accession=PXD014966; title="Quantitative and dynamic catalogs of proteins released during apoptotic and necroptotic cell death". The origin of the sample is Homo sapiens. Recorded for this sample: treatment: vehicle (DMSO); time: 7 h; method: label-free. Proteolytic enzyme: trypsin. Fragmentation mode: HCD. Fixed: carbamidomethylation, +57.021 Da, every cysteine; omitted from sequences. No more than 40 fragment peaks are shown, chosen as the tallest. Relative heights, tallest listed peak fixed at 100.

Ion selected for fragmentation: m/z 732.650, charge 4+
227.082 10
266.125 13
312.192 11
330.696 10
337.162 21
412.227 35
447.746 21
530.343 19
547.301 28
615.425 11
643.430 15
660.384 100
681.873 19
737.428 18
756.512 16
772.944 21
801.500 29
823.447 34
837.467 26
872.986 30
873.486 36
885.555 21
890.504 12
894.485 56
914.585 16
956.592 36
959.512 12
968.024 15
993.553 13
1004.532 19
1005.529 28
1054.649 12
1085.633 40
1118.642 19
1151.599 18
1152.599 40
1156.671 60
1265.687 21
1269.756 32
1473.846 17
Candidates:
* GHAAPILYAVW(+3.99)AEAGFLAEAELLNLRK - 90%
PTMs: oxidation to kynurenine on W11 | Chemical formula: C136H211N35O37 | Calculated mass: 2926.5705 Da | Intensity explained: 74% | Bonds covered: 19 of 26 | Neutral mass: 2926.571 Da | Order not fixed by the main ion series: G1-A3, P5-I6, G15-F16, N24-K27
Assigned peaks: 660.384 b7 | 1156.671 y10 | 894.485 b9 | 1085.633 y9 | 873.486 y16++ isotope | 956.592 y8 | 412.227 b8++ | 823.447 b8 | 1269.756 y11 | 872.986 y16++ | 547.301 b6 | 837.467 y15++ | 772.944 y14++ | 447.746 b9++ | 337.162 b4 | 885.555 y7 | 530.343 y4 | 737.428 y13++ | 1473.846 y13 | 756.512 y6 | 643.430 y5 | 968.024 y17++ | 993.553 b10 | 266.125 b3 | 959.512 y17-NH3++ | 330.696 b7++